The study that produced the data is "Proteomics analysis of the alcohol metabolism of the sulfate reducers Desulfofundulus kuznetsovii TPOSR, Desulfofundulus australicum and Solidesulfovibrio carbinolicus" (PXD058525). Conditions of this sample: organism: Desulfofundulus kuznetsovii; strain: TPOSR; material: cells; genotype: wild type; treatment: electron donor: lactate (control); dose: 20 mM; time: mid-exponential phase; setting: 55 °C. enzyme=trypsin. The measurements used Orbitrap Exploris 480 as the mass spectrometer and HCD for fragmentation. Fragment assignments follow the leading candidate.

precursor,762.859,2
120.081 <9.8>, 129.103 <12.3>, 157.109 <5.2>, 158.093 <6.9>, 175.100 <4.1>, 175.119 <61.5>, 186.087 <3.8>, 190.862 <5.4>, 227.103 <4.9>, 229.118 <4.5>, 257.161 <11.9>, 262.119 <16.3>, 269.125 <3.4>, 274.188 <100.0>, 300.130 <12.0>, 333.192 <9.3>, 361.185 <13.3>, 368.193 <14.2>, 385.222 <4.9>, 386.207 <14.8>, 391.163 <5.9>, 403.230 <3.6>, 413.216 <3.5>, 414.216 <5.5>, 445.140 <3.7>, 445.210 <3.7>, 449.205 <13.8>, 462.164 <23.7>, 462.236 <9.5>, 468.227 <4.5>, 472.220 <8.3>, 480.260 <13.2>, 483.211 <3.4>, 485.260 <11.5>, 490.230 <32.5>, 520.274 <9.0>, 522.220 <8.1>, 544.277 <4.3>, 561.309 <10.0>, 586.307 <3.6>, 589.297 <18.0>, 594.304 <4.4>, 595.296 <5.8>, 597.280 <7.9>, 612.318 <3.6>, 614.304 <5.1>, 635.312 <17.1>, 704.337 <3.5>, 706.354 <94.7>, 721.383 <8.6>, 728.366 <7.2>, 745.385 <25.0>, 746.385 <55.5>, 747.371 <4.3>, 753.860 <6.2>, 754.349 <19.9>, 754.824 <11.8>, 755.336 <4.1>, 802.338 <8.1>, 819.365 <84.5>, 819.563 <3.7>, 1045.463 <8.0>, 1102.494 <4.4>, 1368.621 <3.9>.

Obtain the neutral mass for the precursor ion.
Taking the proton mass 1.00728 off the m/z and then multiplying by 2 gives 1523.703 Da.

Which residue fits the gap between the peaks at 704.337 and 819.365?
The residue mass of aspartate (D) is 115.027, which matches the gap of 115.028.

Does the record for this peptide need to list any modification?
No reportable modification.

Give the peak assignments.
y1 +R 175.119, y4 +GFT 480.260, y6 +PE 706.354, y12 1368.621, b6 704.337, b7 +D 819.365, b9 +PE 1045.463, b10 +G 1102.494, y1-H2O 157.109, y1-NH3 158.093, b7-NH3 802.338, p-H2O 2+ 753.860, p-NH3 2+ 754.349, immonium F 120.081

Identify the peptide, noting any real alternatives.
RAAFEEDPEGFTR - secure, 98%

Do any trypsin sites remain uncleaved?
Yes, 1; the enzyme did not cut after R1.

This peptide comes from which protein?
Mg-protoporphyrin IX chelatase (SAMN02745218_01840, A0A1M5A9V8, Desulfofundulus australicus), residues 222 to 234 (shared; other genes: 1).

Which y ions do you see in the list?
y1, y4, y6 and y12.

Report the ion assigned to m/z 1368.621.
The ion observed at m/z 1368.621 is y12. It represents the last 12 residues (AAFEEDPEGFTR), charge 1+.